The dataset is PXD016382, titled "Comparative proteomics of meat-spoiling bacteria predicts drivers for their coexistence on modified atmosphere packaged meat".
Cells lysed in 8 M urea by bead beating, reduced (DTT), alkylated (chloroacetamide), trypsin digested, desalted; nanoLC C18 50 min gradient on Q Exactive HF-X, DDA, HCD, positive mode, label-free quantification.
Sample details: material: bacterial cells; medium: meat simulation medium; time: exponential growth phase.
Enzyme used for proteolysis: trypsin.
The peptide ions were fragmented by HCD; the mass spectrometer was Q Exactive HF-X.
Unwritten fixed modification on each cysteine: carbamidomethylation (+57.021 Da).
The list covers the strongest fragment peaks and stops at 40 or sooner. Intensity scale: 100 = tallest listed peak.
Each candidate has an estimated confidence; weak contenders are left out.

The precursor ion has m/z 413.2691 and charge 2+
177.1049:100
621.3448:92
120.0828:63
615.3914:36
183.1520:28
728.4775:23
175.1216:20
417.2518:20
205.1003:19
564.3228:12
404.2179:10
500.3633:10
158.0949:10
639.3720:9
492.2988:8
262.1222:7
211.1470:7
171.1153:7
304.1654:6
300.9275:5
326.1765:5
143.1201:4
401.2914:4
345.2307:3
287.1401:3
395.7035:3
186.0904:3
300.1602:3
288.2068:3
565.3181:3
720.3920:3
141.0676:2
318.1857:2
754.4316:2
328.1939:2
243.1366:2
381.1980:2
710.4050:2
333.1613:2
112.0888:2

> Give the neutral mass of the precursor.
Using (m/z − 1.00728) × 2, the mass is 824.524 Da.

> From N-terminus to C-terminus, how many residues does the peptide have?
The peptide has 7 residues.

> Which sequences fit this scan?
* PLDVLIR (0.99)

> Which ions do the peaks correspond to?
112.0888 [imm. R-17], 158.0949 [y1-17], 175.1216 [y1], 183.1520 [a2], 211.1470 [b2], 288.2068 [y2], 326.1765 [b3], 328.1939 [int(LDV)], 401.2914 [y3], 500.3633 [y4], 615.3914 [y5], 728.4775 [y6]

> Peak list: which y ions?
y1, y2, y3, y4, y5 and y6.